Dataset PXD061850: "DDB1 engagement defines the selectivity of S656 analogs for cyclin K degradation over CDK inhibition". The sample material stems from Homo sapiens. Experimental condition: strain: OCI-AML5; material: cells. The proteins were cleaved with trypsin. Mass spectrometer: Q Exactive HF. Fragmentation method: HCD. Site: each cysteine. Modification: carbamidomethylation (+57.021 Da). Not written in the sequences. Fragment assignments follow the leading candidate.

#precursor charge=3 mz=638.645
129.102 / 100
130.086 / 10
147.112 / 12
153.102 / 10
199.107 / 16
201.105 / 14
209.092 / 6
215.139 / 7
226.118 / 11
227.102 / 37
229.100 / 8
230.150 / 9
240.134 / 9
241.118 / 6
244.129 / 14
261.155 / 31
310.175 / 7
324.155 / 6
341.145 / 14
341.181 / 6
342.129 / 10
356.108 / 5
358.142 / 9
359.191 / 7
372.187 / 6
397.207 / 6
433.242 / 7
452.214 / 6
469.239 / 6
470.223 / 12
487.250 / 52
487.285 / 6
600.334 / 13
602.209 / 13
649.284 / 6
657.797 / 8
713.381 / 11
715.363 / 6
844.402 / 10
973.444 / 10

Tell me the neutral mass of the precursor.
Neutral mass = 3 × (m/z − 1.00728) = 1912.913 Da.

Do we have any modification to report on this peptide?
Nope.

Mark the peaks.
- 147.112: y1 +K
- 261.155: y2 +N
- 487.250: y4 +PE
- 244.129: y4^2+
- 600.334: y5 +L
- 715.363: y6 +D
- 844.402: y7 +E
- 973.444: y8 +E
- 359.191: b3 +KET
- 487.285: b4 +K
- 713.381: b6 +PE
- 657.797: b11^2+
- 129.102: y1-H2O
- 130.086: y1-NH3
- 372.187: y3-H2O
- 469.239: y4-H2O
- 470.223: y4-NH3
- 240.134: b2-H2O
- 241.118: b2-NH3
- 341.181: b3-H2O
- 397.207: b7-NH3^2+
- 649.284: b11-NH3^2+
- 230.150: a2
- 199.107: internal-PE-CO
- 201.105: internal-PM-CO
- 209.092: internal-PE-H2O
- 227.102: internal-PE
- 229.100: internal-PM
- 324.155: internal-PEP
- 341.145: internal-PEN
- 358.142: internal-EPM
- 602.209: internal-PMEED

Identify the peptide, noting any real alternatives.
1) KETKPEPMEEDLPENK [99%]